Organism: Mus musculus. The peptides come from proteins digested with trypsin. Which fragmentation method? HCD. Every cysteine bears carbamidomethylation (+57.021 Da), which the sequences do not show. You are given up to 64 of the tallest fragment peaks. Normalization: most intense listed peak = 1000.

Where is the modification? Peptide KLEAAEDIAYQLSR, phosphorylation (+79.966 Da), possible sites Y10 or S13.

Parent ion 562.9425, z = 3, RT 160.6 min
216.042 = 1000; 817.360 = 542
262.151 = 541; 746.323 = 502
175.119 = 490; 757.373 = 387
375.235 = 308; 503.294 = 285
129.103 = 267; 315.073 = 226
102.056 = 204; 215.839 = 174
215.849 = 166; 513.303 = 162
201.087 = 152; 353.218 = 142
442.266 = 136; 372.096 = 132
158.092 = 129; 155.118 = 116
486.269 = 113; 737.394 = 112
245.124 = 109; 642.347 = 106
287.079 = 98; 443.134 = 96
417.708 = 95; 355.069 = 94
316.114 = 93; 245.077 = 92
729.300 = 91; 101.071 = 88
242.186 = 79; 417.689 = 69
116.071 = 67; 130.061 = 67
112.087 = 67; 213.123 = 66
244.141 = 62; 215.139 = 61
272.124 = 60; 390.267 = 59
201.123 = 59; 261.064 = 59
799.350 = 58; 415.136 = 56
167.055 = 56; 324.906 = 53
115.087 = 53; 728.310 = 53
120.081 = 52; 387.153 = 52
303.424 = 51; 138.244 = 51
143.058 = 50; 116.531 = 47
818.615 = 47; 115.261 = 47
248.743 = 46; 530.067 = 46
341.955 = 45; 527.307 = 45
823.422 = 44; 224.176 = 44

Supporting ion data: y2 at 262.151, y3 at 375.235 and y4 at 503.294. Fit: Y10, not S13. The answer is Y10, corresponding to KLEAAEDIAY[Phospho]QLSR.

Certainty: almost certain
Matched peaks:
101.071	Imm-Q
102.056	Imm-E
112.087	Imm-R-NH3
158.092	y1-NH3
175.119	y1
201.087	int(EA)
201.123	int(LS)
213.123	b4-NH3(2+)
216.042	Imm-Y(ph)
224.176	b2-H2O
242.186	b2
244.141	y2-H2O
245.077	int(ED)
245.124	y2-NH3
262.151	y2
272.124	int(EAA)
287.079	int(AY[Phospho]-CO)
315.073	int(AY[Phospho])
316.114	int(AED)
353.218	b3-H2O
372.096	int(Y[Phospho]Q)
375.235	y3
387.153	int(AAED)
442.266	b4
443.134	int(AY[Phospho]Q)
486.269	y4-NH3
503.294	y4
513.303	b5
642.347	b6
728.310	y5-H2O
729.300	y5-NH3
746.323	y5
757.373	b7
799.350	y6-H2O
817.360	y6